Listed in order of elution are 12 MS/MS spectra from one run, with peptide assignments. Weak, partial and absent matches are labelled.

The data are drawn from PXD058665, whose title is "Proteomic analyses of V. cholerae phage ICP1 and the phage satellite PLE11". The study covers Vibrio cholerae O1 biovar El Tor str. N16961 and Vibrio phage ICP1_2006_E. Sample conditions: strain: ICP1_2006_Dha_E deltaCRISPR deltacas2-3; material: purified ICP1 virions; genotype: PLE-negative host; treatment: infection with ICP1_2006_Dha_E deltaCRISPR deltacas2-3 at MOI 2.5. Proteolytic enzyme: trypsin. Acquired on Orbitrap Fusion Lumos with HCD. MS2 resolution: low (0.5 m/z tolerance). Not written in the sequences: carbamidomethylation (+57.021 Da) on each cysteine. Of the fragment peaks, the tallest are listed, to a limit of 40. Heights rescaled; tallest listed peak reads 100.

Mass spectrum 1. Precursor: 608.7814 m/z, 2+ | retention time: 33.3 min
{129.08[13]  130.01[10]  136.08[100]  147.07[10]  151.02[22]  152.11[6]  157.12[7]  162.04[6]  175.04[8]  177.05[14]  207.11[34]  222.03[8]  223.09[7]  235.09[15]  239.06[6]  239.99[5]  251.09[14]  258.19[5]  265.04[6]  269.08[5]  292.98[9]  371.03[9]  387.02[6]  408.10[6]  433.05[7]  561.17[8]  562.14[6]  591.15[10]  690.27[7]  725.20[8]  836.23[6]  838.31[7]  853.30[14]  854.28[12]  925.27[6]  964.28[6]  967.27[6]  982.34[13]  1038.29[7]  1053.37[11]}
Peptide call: EFSQSFEQSK
Match probability: 0.90
Bond coverage: 3 of 9
Assignments:
{129.08[13] [y1-H2O]  130.01[10] [none]  136.08[100] [none]  147.07[10] [y1]  151.02[22] [none]  152.11[6] [none]  157.12[7] [none]  162.04[6] [none]  175.04[8] [none]  177.05[14] [none]  207.11[34] [none]  222.03[8] [none]  223.09[7] [none]  235.09[15] [none]  239.06[6] [none]  239.99[5] [none]  251.09[14] [none]  258.19[5] [none]  265.04[6] [none]  269.08[5] [none]  292.98[9] [none]  371.03[9] [none]  387.02[6] [none]  408.10[6] [none]  433.05[7] [none]  561.17[8] [b5-H2O]  562.14[6] [none]  591.15[10] [none]  690.27[7] [none]  725.20[8] [y6]  836.23[6] [y7-NH3]  838.31[7] [b7-NH3]  853.30[14] [y7]  854.28[12] [none]  925.27[6] [none]  964.28[6] [none]  967.27[6] [none]  982.34[13] [none]  1038.29[7] [none]  1053.37[11] [b9-NH3]}

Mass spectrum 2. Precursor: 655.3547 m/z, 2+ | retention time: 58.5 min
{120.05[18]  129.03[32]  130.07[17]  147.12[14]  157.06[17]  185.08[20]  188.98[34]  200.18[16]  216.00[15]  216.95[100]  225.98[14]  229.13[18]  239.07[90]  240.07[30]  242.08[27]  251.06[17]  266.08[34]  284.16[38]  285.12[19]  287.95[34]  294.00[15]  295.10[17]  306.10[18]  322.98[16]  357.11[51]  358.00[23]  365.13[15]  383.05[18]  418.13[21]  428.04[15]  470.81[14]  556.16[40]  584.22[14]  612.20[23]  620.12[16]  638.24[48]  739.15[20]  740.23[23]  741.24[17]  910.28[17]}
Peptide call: SELAGLPMQVHK
Match probability: 0.98
Bond coverage: 4 of 11
Assignments:
{120.05[18] [none]  129.03[32] [y1-H2O]  130.07[17] [none]  147.12[14] [y1]  157.06[17] [none]  185.08[20] [none]  188.98[34] [a2]  200.18[16] [none]  216.00[15] [none]  216.95[100] [b2]  225.98[14] [none]  229.13[18] [none]  239.07[90] [none]  240.07[30] [none]  242.08[27] [none]  251.06[17] [none]  266.08[34] [y2-H2O]  284.16[38] [y2]  285.12[19] [none]  287.95[34] [none]  294.00[15] [none]  295.10[17] [none]  306.10[18] [none]  322.98[16] [none]  357.11[51] [none]  358.00[23] [none]  365.13[15] [y3-H2O]  383.05[18] [y3 or b4-H2O]  418.13[21] [none]  428.04[15] [none]  470.81[14] [none]  556.16[40] [none]  584.22[14] [none]  612.20[23] [none]  620.12[16] [none]  638.24[48] [none]  739.15[20] [y6]  740.23[23] [none]  741.24[17] [none]  910.28[17] [b9-NH3]}

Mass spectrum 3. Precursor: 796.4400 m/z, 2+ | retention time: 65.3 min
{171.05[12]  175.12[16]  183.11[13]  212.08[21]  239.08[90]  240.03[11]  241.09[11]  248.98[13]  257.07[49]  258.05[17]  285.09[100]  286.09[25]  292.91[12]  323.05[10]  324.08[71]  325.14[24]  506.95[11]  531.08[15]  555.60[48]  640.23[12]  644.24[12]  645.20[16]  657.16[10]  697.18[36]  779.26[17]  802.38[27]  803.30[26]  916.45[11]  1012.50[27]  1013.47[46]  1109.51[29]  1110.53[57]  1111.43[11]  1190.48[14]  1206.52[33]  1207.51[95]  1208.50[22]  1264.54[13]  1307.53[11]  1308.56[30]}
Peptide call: HFTPPPISAPTALSR
Match probability: 0.99
Bond coverage: 7 of 14
Assignments:
{171.05[12] [none]  175.12[16] [y1]  183.11[13] [none]  212.08[21] [none]  239.08[90] [none]  240.03[11] [none]  241.09[11] [none]  248.98[13] [none]  257.07[49] [a2]  258.05[17] [none]  285.09[100] [b2]  286.09[25] [none]  292.91[12] [none]  323.05[10] [none]  324.08[71] [none]  325.14[24] [none]  506.95[11] [y10++]  531.08[15] [none]  555.60[48] [y11++]  640.23[12] [none]  644.24[12] [y6]  645.20[16] [none]  657.16[10] [none]  697.18[36] [none]  779.26[17] [none]  802.38[27] [y8]  803.30[26] [none]  916.45[11] [none]  1012.50[27] [y10]  1013.47[46] [none]  1109.51[29] [y11]  1110.53[57] [none]  1111.43[11] [none]  1190.48[14] [none]  1206.52[33] [y12]  1207.51[95] [none]  1208.50[22] [none]  1264.54[13] [none]  1307.53[11] [y13]  1308.56[30] [none]}

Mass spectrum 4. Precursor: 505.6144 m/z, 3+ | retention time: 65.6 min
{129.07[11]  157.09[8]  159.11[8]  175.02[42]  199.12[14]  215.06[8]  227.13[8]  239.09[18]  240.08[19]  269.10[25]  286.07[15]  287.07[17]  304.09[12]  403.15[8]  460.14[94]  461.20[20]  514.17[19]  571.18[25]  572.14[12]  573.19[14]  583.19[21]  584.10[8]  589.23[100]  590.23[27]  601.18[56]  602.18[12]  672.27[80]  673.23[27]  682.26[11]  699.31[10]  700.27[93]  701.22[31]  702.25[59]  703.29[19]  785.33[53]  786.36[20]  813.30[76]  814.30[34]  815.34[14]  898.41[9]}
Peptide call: ERVESVLIEGVER
Match probability: 0.99
Bond coverage: 10 of 12
Assignments:
{129.07[11] [none]  157.09[8] [y1-H2O]  159.11[8] [none]  175.02[42] [y1]  199.12[14] [none]  215.06[8] [none]  227.13[8] [none]  239.09[18] [none]  240.08[19] [none]  269.10[25] [b2-NH3]  286.07[15] [b2]  287.07[17] [y2-NH3]  304.09[12] [y2]  403.15[8] [y3]  460.14[94] [y4]  461.20[20] [y4 M+1]  514.17[19] [b4]  571.18[25] [y5-H2O]  572.14[12] [none]  573.19[14] [a5]  583.19[21] [b5-H2O]  584.10[8] [b5-H2O M+1]  589.23[100] [y5]  590.23[27] [y5 M+1]  601.18[56] [b5]  602.18[12] [b5 M+1]  672.27[80] [none]  673.23[27] [none]  682.26[11] [b6-H2O]  699.31[10] [none]  700.27[93] [b6]  701.22[31] [b6 M+1]  702.25[59] [y6]  703.29[19] [y6 M+1]  785.33[53] [none]  786.36[20] [none]  813.30[76] [b7]  814.30[34] [b7 M+1]  815.34[14] [none]  898.41[9] [none]}

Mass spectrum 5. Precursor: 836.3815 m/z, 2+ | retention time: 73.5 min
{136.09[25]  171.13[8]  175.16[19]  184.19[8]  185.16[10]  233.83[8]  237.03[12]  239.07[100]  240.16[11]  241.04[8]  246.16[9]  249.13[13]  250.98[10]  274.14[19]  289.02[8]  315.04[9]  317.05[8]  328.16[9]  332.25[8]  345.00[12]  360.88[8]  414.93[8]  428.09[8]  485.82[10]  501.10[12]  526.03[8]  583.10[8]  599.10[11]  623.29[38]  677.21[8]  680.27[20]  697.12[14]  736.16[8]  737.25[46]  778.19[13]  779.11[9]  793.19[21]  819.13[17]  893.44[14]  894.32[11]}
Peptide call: YLNDCIDSGWVSSR
Match probability: 0.60
Assignments:
{136.09[25] [none]  171.13[8] [none]  175.16[19] [y1]  184.19[8] [none]  185.16[10] [none]  233.83[8] [none]  237.03[12] [none]  239.07[100] [none]  240.16[11] [none]  241.04[8] [none]  246.16[9] [none]  249.13[13] [a2]  250.98[10] [none]  274.14[19] [none]  289.02[8] [none]  315.04[9] [none]  317.05[8] [none]  328.16[9] [none]  332.25[8] [y3-NH3]  345.00[12] [none]  360.88[8] [none]  414.93[8] [none]  428.09[8] [none]  485.82[10] [none]  501.10[12] [none]  526.03[8] [none]  583.10[8] [none]  599.10[11] [none]  623.29[38] [none]  677.21[8] [none]  680.27[20] [none]  697.12[14] [none]  736.16[8] [none]  737.25[46] [none]  778.19[13] [y7]  779.11[9] [none]  793.19[21] [none]  819.13[17] [none]  893.44[14] [y8]  894.32[11] [none]}

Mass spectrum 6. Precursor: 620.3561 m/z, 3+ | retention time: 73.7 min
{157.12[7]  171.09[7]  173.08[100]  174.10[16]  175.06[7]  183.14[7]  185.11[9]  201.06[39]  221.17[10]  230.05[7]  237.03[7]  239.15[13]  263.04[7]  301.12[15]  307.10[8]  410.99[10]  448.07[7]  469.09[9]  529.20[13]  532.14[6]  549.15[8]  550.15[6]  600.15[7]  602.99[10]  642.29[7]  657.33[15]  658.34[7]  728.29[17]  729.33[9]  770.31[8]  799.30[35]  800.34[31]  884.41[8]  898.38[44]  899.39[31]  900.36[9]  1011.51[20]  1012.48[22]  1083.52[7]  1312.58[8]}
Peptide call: TVVTFDNAIVAAGSRPIK
Match probability: 0.90
Bond coverage: 7 of 17
Assignments:
{157.12[7] [none]  171.09[7] [none]  173.08[100] [a2]  174.10[16] [none]  175.06[7] [none]  183.14[7] [b2-H2O]  185.11[9] [none]  201.06[39] [b2]  221.17[10] [none]  230.05[7] [none]  237.03[7] [none]  239.15[13] [none]  263.04[7] [none]  301.12[15] [y5++]  307.10[8] [none]  410.99[10] [none]  448.07[7] [none]  469.09[9] [none]  529.20[13] [none]  532.14[6] [none]  549.15[8] [none]  550.15[6] [none]  600.15[7] [y5]  602.99[10] [none]  642.29[7] [none]  657.33[15] [y6]  658.34[7] [y6 M+1]  728.29[17] [y7]  729.33[9] [y7 M+1]  770.31[8] [none]  799.30[35] [y8]  800.34[31] [none]  884.41[8] [none]  898.38[44] [y9]  899.39[31] [y9 M+1]  900.36[9] [none]  1011.51[20] [y10]  1012.48[22] [none]  1083.52[7] [none]  1312.58[8] [none]}

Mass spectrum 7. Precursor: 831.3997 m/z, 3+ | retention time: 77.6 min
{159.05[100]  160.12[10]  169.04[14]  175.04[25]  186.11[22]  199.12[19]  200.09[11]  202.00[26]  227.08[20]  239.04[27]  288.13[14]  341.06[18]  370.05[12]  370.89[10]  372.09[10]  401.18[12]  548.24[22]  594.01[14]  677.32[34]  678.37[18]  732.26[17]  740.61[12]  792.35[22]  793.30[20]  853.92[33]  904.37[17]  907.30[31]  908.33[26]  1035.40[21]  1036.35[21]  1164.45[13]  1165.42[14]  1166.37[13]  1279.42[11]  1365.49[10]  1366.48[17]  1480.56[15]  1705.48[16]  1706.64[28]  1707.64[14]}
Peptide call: ANWSNITPENSNEKDDEFIIR
Match probability: 0.99
Bond coverage: 13 of 20
Assignments:
{159.05[100] [imm(W)]  160.12[10] [none]  169.04[14] [b2-NH3]  175.04[25] [y1]  186.11[22] [b2]  199.12[19] [none]  200.09[11] [none]  202.00[26] [none]  227.08[20] [none]  239.04[27] [none]  288.13[14] [y2]  341.06[18] [none]  370.05[12] [none]  370.89[10] [none]  372.09[10] [none]  401.18[12] [y3]  548.24[22] [y4]  594.01[14] [none]  677.32[34] [y5]  678.37[18] [y5 M+1]  732.26[17] [none]  740.61[12] [y12++]  792.35[22] [y6]  793.30[20] [none]  853.92[33] [none]  904.37[17] [y15++]  907.30[31] [y7]  908.33[26] [none]  1035.40[21] [y8]  1036.35[21] [none]  1164.45[13] [y9]  1165.42[14] [none]  1166.37[13] [none]  1279.42[11] [none]  1365.49[10] [y11]  1366.48[17] [none]  1480.56[15] [none]  1705.48[16] [none]  1706.64[28] [none]  1707.64[14] [none]}

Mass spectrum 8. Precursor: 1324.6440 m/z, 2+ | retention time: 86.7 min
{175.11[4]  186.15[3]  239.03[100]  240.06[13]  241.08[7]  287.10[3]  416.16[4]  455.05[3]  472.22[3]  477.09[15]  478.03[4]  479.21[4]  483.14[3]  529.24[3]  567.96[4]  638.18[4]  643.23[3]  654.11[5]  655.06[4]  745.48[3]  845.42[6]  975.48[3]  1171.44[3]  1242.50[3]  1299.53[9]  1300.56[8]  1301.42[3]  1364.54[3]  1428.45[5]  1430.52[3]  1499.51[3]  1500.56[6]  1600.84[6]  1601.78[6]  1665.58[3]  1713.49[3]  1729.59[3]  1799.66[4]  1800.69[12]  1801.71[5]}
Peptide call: NANDGISIAQTAEGAM(+15.99)NETTNILQR
Match probability: 0.90
Bond coverage: 7 of 24
Assignments:
{175.11[4] [y1]  186.15[3] [b2]  239.03[100] [none]  240.06[13] [none]  241.08[7] [none]  287.10[3] [none]  416.16[4] [y3]  455.05[3] [b5-NH3]  472.22[3] [b5]  477.09[15] [none]  478.03[4] [none]  479.21[4] [none]  483.14[3] [none]  529.24[3] [y4]  567.96[4] [none]  638.18[4] [none]  643.23[3] [y5]  654.11[5] [b7-H2O]  655.06[4] [none]  745.48[3] [none]  845.42[6] [y7]  975.48[3] [none]  1171.44[3] [none]  1242.50[3] [none]  1299.53[9] [none]  1300.56[8] [none]  1301.42[3] [none]  1364.54[3] [none]  1428.45[5] [none]  1430.52[3] [none]  1499.51[3] [none]  1500.56[6] [none]  1600.84[6] [none]  1601.78[6] [none]  1665.58[3] [none]  1713.49[3] [none]  1729.59[3] [none]  1799.66[4] [none]  1800.69[12] [none]  1801.71[5] [none]}

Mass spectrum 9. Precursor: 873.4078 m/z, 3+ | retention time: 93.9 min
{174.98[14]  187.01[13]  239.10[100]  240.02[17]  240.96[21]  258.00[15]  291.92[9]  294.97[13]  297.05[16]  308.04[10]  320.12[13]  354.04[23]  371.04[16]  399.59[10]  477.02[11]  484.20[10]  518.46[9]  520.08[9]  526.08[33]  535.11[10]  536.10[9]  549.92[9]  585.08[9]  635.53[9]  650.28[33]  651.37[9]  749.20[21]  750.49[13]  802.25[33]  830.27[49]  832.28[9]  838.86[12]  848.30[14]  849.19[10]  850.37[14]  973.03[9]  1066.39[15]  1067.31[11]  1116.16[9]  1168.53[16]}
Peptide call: QEIIDSM(+15.99)GENNGFTSMVVLCTTR
Match probability: 0.85
Alternatives: QEIIDSMGENNGFTSM(+15.99)VVLCTTR (confidence 0.05)
Bond coverage: 8 of 22
Assignments for the leading candidate:
{174.98[14] [y1]  187.01[13] [none]  239.10[100] [none]  240.02[17] [none]  240.96[21] [b2-NH3]  258.00[15] [b2]  291.92[9] [none]  294.97[13] [none]  297.05[16] [none]  308.04[10] [none]  320.12[13] [none]  354.04[23] [b3-NH3]  371.04[16] [b3]  399.59[10] [none]  477.02[11] [none]  484.20[10] [b4]  518.46[9] [none]  520.08[9] [y4-NH3]  526.08[33] [none]  535.11[10] [none]  536.10[9] [none]  549.92[9] [none]  585.08[9] [none]  635.53[9] [none]  650.28[33] [y5]  651.37[9] [y5 M+1]  749.20[21] [y6]  750.49[13] [none]  802.25[33] [none]  830.27[49] [y7-H2O]  832.28[9] [none]  838.86[12] [none]  848.30[14] [y7]  849.19[10] [none]  850.37[14] [none]  973.03[9] [none]  1066.39[15] [y9]  1067.31[11] [y9 M+1]  1116.16[9] [none]  1168.53[16] [none]}

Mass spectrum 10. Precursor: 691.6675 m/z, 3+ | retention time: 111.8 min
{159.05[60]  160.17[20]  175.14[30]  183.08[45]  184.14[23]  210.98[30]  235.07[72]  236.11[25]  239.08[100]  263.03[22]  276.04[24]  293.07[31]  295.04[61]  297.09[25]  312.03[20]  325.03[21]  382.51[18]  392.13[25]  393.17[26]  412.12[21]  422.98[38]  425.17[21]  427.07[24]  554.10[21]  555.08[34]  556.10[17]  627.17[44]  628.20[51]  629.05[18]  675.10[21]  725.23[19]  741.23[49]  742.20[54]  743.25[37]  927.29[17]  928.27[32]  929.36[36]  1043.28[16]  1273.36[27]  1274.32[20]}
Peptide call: VYEVTPLNDDWNGFFTR
Match probability: 0.99
Bond coverage: 8 of 16
Assignments:
{159.05[60] [imm(W)]  160.17[20] [none]  175.14[30] [y1]  183.08[45] [none]  184.14[23] [none]  210.98[30] [none]  235.07[72] [a2]  236.11[25] [none]  239.08[100] [none]  263.03[22] [b2]  276.04[24] [y2]  293.07[31] [none]  295.04[61] [none]  297.09[25] [none]  312.03[20] [none]  325.03[21] [none]  382.51[18] [none]  392.13[25] [b3]  393.17[26] [none]  412.12[21] [none]  422.98[38] [y3]  425.17[21] [none]  427.07[24] [none]  554.10[21] [none]  555.08[34] [none]  556.10[17] [none]  627.17[44] [y5]  628.20[51] [none]  629.05[18] [none]  675.10[21] [none]  725.23[19] [none]  741.23[49] [y6]  742.20[54] [none]  743.25[37] [none]  927.29[17] [y7]  928.27[32] [none]  929.36[36] [none]  1043.28[16] [none]  1273.36[27] [none]  1274.32[20] [none]}

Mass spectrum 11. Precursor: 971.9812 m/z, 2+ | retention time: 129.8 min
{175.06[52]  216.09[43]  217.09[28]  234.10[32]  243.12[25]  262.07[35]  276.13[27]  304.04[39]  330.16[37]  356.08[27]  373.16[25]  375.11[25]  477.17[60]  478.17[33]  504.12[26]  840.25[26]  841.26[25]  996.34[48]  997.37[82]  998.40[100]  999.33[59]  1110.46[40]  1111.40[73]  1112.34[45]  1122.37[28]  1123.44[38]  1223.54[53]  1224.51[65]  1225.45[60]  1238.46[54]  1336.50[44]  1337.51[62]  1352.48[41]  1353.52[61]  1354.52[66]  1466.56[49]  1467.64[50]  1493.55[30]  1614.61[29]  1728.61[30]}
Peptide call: MGDFGVVDYTSLMALAPR
Match probability: 0.60
Assignments:
{175.06[52] [y1]  216.09[43] [none]  217.09[28] [none]  234.10[32] [none]  243.12[25] [none]  262.07[35] [none]  276.13[27] [a3]  304.04[39] [b3]  330.16[37] [none]  356.08[27] [none]  373.16[25] [none]  375.11[25] [none]  477.17[60] [none]  478.17[33] [none]  504.12[26] [none]  840.25[26] [y8-H2O]  841.26[25] [none]  996.34[48] [none]  997.37[82] [none]  998.40[100] [none]  999.33[59] [none]  1110.46[40] [none]  1111.40[73] [none]  1112.34[45] [none]  1122.37[28] [y10]  1123.44[38] [none]  1223.54[53] [none]  1224.51[65] [none]  1225.45[60] [none]  1238.46[54] [none]  1336.50[44] [y12]  1337.51[62] [none]  1352.48[41] [none]  1353.52[61] [none]  1354.52[66] [none]  1466.56[49] [none]  1467.64[50] [none]  1493.55[30] [none]  1614.61[29] [none]  1728.61[30] [none]}

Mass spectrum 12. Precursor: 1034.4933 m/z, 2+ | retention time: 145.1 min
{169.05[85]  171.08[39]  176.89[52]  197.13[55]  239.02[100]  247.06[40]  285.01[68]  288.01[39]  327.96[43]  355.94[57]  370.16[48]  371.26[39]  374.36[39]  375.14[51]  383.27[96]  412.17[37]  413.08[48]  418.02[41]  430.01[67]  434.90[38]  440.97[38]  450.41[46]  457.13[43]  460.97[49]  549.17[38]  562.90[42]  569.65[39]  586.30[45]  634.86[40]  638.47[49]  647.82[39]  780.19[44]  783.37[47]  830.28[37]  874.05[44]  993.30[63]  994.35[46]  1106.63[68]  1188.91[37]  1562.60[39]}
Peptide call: DMAGMPVMELPLSFMEAAK
Match probability: 0.90
Bond coverage: 6 of 18
Assignments:
{169.05[85] [none]  171.08[39] [none]  176.89[52] [none]  197.13[55] [none]  239.02[100] [none]  247.06[40] [b2]  285.01[68] [none]  288.01[39] [none]  327.96[43] [none]  355.94[57] [none]  370.16[48] [none]  371.26[39] [none]  374.36[39] [none]  375.14[51] [b4]  383.27[96] [none]  412.17[37] [none]  413.08[48] [none]  418.02[41] [none]  430.01[67] [none]  434.90[38] [none]  440.97[38] [none]  450.41[46] [none]  457.13[43] [none]  460.97[49] [none]  549.17[38] [y5]  562.90[42] [none]  569.65[39] [none]  586.30[45] [none]  634.86[40] [none]  638.47[49] [none]  647.82[39] [none]  780.19[44] [none]  783.37[47] [y7]  830.28[37] [none]  874.05[44] [none]  993.30[63] [none]  994.35[46] [none]  1106.63[68] [y10]  1188.91[37] [none]  1562.60[39] [y14]}